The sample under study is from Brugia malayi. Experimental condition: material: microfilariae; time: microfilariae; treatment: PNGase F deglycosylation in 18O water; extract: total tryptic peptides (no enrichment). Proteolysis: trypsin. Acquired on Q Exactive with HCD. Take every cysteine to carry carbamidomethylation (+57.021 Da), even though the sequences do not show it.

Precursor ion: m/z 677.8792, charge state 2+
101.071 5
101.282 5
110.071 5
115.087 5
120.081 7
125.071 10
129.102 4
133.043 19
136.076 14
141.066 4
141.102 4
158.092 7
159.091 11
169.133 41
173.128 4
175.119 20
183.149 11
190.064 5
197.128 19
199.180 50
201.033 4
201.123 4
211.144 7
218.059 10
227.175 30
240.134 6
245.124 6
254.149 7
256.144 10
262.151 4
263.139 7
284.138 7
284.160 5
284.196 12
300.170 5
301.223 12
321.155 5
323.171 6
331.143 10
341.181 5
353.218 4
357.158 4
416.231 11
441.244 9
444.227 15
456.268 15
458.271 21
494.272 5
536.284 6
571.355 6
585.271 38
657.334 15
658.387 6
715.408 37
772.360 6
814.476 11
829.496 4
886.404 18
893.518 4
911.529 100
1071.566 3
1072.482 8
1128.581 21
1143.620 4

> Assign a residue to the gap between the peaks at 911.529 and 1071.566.
For a gap of 160.037, the match is cysteine (C) with carbamidomethylation, with residue mass 160.031.

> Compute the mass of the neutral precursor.
In daltons, 1353.744, from (m/z − 1.00728) × 2.

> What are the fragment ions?
  133.043 immonium C(cam)
  158.092 y1-NH3+
  169.133 internal PV-CO
  173.128 internal SL-CO
  175.119 y1+
  183.149 internal LP-CO
  190.064 internal GC-CO
  197.128 internal PV
  199.180 a2+
  201.123 internal SL
  211.144 internal LP
  218.059 internal GC
  227.175 b2+
  245.124 y2-NH3+
  254.149 internal PVG
  262.151 y2+
  284.160 internal PVS
  284.196 b3+
  331.143 internal LGC
  341.181 internal PVGS
  357.158 internal CPV
  416.231 a4+
  441.244 y4-NH3+
  444.227 b4+
  456.268 y9++
  458.271 y4+
  536.284 y10++
  571.355 y5+
  658.387 y6+
  715.408 y7+
  814.476 y8+
  893.518 y9-H2O+
  911.529 y9+
  1071.566 y10+
  1128.581 y11+

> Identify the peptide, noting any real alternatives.
LLGCPVGSLPVSR, probability 0.99

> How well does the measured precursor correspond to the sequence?
Against the calculated m/z of 677.8792, the error is 0.0 ppm.

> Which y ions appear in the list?
y1, y2, y4, y5, y6, y7, y8, y9, y10 and y11.

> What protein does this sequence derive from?
Bm5712, isoform a (Bm5712, A0A0J9Y643), residues 156 to 168.